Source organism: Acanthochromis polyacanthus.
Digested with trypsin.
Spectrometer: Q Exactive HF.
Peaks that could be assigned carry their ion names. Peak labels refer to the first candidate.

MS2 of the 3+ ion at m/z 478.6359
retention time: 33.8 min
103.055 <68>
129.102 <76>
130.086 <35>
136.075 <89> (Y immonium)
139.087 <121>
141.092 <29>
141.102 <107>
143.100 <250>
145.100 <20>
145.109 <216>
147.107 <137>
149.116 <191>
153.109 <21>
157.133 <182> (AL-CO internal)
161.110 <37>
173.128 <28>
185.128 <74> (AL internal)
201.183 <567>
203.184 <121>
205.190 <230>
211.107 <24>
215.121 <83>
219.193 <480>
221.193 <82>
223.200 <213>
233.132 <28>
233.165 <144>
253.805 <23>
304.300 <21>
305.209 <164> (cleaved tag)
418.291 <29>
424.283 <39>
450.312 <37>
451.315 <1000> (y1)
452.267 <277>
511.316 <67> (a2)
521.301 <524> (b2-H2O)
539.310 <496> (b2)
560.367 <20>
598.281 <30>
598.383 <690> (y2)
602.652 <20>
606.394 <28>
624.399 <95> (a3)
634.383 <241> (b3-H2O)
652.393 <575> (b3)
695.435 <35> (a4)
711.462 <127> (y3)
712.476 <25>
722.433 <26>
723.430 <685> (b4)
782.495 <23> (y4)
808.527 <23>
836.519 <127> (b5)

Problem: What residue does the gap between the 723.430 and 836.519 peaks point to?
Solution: With a residue mass of 113.084, leucine or isoleucine (L/I) matches the gap of 113.089.

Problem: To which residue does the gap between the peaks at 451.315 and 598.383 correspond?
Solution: Difference 147.068, in line with phenylalanine (F) (residue mass 147.068).

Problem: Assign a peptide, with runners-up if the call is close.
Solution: (itraq8)-YALALFK(itraq8) - probable

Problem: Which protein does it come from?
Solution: TBC1 domain family, member 2 (A0A3Q1GKC0), residues 833 to 839.

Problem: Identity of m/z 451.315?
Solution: At m/z 451.315: y1, corresponding to the last residue (K), charge 1+.